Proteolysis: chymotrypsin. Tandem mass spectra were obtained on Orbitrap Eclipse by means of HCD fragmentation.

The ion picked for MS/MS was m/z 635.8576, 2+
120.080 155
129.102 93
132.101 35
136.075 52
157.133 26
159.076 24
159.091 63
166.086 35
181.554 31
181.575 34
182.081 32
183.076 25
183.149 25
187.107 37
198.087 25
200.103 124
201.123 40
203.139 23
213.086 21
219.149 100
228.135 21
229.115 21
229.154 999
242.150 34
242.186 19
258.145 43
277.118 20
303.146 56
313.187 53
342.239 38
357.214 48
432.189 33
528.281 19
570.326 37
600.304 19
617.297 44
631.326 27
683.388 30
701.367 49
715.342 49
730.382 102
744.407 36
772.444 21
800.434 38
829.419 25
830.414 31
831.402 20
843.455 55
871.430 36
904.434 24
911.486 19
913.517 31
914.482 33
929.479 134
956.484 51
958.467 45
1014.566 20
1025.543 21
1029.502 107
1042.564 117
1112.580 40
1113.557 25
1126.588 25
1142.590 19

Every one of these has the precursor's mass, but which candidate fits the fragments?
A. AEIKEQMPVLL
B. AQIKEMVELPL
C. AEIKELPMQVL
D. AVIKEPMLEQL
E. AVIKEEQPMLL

Choice B, AQIKEMVELPL. Matched b and y ions: 2 for A, 10 for B, 1 for C, 2 for D and 2 for E.

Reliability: 0.99
Fragment assignments:
132.101	y1
229.154	y2
342.239	y3
200.103	b2
313.187	b3
570.326	b5
701.367	b6
800.434	b7
929.479	b8
1042.564	b9
683.388	y6-H2O
183.076	b2-NH3
1025.543	b9-NH3
772.444	a7
1014.566	a9
242.150	int(QI)
242.186	int(IK)
258.145	int(KE)